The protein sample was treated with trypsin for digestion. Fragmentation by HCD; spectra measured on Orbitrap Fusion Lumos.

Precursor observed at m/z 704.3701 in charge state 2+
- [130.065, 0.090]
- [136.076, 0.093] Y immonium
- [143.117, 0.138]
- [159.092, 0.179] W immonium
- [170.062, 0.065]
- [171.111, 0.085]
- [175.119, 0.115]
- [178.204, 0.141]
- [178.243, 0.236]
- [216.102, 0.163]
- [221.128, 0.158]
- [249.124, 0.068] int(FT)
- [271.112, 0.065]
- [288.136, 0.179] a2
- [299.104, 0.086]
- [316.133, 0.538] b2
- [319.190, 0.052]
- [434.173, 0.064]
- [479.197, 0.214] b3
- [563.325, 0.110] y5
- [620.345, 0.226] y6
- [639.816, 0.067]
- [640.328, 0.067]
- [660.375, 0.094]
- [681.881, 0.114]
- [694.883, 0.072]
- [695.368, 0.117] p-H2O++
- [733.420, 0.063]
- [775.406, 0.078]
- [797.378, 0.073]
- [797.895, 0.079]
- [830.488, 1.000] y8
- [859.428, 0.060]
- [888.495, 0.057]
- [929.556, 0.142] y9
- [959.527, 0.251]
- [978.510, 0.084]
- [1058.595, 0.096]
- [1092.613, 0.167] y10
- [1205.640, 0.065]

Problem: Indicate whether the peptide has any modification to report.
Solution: None.

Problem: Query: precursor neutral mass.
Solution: Neutral mass: 1406.726 Da; formula: (m/z − 1.00728) × 2.

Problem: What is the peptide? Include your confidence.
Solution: WEYVPLGPFTAK
Confidence: confident, 99%

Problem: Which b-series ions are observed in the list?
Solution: b2 and b3.

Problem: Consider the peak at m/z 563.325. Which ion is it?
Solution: The peak at m/z 563.325 is assigned to y5, which represents the last 5 residues (PFTAK), charge 1+.